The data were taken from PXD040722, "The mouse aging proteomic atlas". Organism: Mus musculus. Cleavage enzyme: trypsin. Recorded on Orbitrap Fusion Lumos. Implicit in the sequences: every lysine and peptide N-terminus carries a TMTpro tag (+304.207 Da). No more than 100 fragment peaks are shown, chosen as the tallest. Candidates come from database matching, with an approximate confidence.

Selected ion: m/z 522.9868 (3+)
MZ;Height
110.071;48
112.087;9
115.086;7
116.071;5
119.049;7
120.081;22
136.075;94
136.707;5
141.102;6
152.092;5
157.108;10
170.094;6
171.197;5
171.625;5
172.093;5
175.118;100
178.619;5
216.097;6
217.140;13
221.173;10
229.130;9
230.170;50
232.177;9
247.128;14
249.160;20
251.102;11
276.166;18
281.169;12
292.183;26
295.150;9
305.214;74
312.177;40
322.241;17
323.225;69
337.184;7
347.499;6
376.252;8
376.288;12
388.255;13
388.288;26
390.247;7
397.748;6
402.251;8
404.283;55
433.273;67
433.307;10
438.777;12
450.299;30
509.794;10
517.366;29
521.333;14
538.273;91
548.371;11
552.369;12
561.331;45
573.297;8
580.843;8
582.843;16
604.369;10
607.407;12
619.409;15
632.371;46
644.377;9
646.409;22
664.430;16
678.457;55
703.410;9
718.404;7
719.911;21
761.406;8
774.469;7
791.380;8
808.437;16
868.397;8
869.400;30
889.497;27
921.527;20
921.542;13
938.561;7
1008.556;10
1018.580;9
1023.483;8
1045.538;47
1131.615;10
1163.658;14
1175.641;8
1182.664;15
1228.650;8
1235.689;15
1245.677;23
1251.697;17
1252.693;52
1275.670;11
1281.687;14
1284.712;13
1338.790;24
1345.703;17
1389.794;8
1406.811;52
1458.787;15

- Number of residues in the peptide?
  It contains 8 residues.

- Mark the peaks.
  175.118 = y1 +R | 678.457 = y3 +KA | 921.542 = y5 +QD | 404.283 = b1 +V | 517.366 = b2 +L | 646.409 = b3 +E | 774.469 = b4 +Q | 889.497 = b5 +D | 157.108 = y1-H2O | 229.130 = y2-NH3 | 376.288 = a1 | 112.087 = R-NH3 immonium | 305.214 = whole tag

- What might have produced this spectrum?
  VLEQDKAR
Conf.: highly likely

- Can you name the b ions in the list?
  b1, b2, b3, b4 and b5.

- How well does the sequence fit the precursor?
  Calculated m/z: 522.9868; error: 0.0 ppm.

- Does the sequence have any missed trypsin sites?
  Missed cleavages: 1; C-terminal to K6.